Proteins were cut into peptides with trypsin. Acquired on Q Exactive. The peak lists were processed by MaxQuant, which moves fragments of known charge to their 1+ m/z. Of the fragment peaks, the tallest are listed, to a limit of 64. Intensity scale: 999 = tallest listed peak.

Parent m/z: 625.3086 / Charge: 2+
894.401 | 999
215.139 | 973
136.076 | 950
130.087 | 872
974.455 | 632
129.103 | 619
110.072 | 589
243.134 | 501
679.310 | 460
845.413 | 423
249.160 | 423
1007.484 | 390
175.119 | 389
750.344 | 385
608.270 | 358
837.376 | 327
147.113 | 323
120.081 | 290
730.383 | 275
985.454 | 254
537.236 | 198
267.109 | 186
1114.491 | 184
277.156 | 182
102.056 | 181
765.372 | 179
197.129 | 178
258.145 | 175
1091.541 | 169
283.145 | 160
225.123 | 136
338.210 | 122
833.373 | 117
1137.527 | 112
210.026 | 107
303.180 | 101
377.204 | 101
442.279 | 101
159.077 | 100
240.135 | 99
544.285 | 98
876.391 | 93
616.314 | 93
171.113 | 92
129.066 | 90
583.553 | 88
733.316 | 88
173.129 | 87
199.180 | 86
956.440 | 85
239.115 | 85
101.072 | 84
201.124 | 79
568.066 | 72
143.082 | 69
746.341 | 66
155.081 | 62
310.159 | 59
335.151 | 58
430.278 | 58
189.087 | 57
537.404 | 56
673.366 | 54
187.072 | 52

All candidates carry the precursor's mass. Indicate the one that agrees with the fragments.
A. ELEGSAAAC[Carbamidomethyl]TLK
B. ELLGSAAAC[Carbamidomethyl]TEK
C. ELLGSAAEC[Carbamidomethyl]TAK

Select B (ELLGSAAAC[Carbamidomethyl]TEK). Matched b and y ions stand at 3 for A, 11 for B and 8 for C.

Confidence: very high
What each peak is:
147.113 y1
377.204 y3
537.236 y4
608.270 y5
679.310 y6
750.344 y7
837.376 y8
894.401 y9
1007.484 y10
243.134 b2
974.455 b10
129.103 y1-H2O
130.087 y1-NH3
258.145 y2-H2O
733.316 y7-NH3
876.391 y9-H2O
225.123 b2-H2O
338.210 b3-H2O
102.056 a1
215.139 a2
143.082 int. AA
159.077 int. SA
171.113 int. LG